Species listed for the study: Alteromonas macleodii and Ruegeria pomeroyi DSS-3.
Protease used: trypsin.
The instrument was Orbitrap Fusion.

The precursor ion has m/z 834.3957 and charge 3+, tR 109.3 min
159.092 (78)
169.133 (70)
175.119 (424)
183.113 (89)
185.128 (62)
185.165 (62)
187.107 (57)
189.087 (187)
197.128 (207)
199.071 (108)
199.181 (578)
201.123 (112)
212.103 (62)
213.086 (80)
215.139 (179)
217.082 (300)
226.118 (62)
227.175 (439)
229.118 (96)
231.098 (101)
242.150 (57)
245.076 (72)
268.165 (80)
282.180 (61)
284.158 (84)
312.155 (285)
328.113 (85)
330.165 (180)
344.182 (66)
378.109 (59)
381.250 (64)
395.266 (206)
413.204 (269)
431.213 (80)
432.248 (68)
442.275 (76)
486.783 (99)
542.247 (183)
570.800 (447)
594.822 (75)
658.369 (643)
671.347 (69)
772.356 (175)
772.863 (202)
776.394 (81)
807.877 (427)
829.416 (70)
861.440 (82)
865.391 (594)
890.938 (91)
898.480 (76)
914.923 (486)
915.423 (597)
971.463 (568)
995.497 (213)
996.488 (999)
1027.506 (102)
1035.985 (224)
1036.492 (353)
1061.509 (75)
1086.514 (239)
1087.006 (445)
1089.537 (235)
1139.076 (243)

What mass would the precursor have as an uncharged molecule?
Taking the proton mass 1.00728 off the m/z and then multiplying by 3 gives 2500.165 Da.

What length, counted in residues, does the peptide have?
Its length is 22 residues.

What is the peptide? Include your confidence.
DTLTELVDAC[Carbamidomethyl]AGDNRPDC[Carbamidomethyl]PILR (99%)

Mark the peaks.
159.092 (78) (n/a)
169.133 (70) (n/a)
175.119 (424) (y1+)
183.113 (89) (n/a)
185.128 (62) (n/a)
185.165 (62) (n/a)
187.107 (57) (n/a)
189.087 (187) (a2+)
197.128 (207) (internal TL-H2O)
199.071 (108) (b2-H2O+)
199.181 (578) (internal IL-CO)
201.123 (112) (n/a)
212.103 (62) (n/a)
213.086 (80) (internal PD)
215.139 (179) (internal TL)
217.082 (300) (b2+)
226.118 (62) (n/a)
227.175 (439) (internal IL)
229.118 (96) (n/a)
231.098 (101) (internal TE)
242.150 (57) (n/a)
245.076 (72) (n/a)
268.165 (80) (n/a)
282.180 (61) (n/a)
284.158 (84) (n/a)
312.155 (285) (b3-H2O+)
328.113 (85) (n/a)
330.165 (180) (b3+)
344.182 (66) (internal LTE)
378.109 (59) (n/a)
381.250 (64) (n/a)
395.266 (206) (n/a)
413.204 (269) (b4-H2O+)
431.213 (80) (b4+)
432.248 (68) (n/a)
442.275 (76) (n/a)
486.783 (99) (n/a)
542.247 (183) (b5-H2O+)
570.800 (447) (y9++)
594.822 (75) (n/a)
658.369 (643) (y5+)
671.347 (69) (n/a)
772.356 (175) (y13++)
772.863 (202) (y13++ isotope)
776.394 (81) (n/a)
807.877 (427) (y14++)
829.416 (70) (n/a)
861.440 (82) (n/a)
865.391 (594) (y15++)
890.938 (91) (n/a)
898.480 (76) (n/a)
914.923 (486) (y16++)
915.423 (597) (y16++ isotope)
971.463 (568) (y17++)
995.497 (213) (n/a)
996.488 (999) (n/a)
1027.506 (102) (n/a)
1035.985 (224) (y18++)
1036.492 (353) (y18++ isotope)
1061.509 (75) (n/a)
1086.514 (239) (y19++)
1087.006 (445) (n/a)
1089.537 (235) (n/a)
1139.076 (243) (n/a)

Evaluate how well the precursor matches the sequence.
Theoretical m/z 834.3968; mass error -1.3 ppm.